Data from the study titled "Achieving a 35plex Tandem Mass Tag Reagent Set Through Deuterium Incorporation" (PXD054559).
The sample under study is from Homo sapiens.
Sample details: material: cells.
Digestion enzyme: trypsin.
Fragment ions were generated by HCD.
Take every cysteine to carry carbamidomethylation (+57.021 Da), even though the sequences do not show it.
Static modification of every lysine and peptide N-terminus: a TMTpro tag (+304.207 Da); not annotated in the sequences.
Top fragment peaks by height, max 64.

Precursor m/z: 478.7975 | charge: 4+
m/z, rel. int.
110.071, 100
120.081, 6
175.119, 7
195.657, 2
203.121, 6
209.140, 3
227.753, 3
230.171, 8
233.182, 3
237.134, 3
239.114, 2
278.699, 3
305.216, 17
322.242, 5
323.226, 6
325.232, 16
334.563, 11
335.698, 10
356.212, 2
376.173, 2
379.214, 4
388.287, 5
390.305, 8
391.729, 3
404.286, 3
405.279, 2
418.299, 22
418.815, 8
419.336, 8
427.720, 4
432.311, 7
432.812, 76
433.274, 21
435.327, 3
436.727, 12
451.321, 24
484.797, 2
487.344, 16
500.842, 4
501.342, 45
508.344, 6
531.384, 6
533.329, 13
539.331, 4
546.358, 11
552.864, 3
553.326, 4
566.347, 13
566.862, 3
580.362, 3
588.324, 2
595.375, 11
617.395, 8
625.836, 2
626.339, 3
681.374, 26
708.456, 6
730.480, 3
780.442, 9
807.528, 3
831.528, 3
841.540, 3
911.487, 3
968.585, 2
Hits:
* QLAITHHVLSGK (very strong)
Molecular formula: C74[13C]14H148N20[15N]4O22 | Calculated mass: 1911.1551 Da | Intensity explained: 35% | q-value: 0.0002 | Source protein: UPF0696 protein C11orf68 (C11orf68, Q9H3H3) | Observed mass: 1911.161 Da | Residues whose order the peaks leave open: none
Ions assigned:
451.321,y1
508.344,y2
595.375,y3
708.456,y4
807.528,y5
433.274,b1
546.358,b2
617.395,b3
730.480,b4
831.528,b5
968.585,b6
484.797,b6++
553.326,b7++
405.279,a1
376.173,internal THH
110.071,immonium H
305.216,cleaved tag